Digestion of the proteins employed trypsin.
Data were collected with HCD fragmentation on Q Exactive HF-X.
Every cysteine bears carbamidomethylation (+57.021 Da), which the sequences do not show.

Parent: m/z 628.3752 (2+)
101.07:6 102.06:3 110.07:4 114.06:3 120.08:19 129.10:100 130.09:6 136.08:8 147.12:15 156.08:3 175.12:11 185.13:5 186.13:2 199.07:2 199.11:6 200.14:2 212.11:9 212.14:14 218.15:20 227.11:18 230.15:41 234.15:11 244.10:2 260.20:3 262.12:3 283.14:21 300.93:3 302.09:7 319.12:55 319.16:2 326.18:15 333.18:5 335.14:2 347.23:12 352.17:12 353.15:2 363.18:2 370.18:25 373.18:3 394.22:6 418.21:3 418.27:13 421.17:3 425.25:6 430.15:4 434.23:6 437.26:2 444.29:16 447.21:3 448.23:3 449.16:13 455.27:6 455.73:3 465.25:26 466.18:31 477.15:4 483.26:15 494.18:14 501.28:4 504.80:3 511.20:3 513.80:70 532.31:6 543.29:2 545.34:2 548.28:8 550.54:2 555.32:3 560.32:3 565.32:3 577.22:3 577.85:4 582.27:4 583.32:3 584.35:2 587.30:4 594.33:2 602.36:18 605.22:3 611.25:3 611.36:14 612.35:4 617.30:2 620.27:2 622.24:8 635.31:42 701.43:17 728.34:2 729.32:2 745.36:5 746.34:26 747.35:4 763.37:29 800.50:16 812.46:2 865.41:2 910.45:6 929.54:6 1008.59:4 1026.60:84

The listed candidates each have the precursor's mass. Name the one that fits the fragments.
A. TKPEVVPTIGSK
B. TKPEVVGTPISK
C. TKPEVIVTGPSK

Option B: TKPEVVGTPISK.

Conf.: 0.99
Marked peaks: 147.12 [y1] | 234.15 [y2] | 347.23 [y3] | 444.29 [y4] | 545.34 [y5] | 602.36 [y6] | 701.43 [y7] | 800.50 [y8] | 929.54 [y9] | 1026.60 [y10] | 513.80 [y10(2+)] | 577.85 [y11(2+)] | 230.15 [b2] | 555.32 [b5] | 812.46 [b8] | 129.10 [y1-H2O] | 130.09 [y1-NH3] | 584.35 [y6-H2O] | 1008.59 [y10-H2O] | 504.80 [y10-H2O(2+)] | 212.14 [b2-H2O] | 326.18 [int. PEV] | 425.25 [int. PEVV] | 583.32 [int. PEVVGT] | 102.06 [imm E]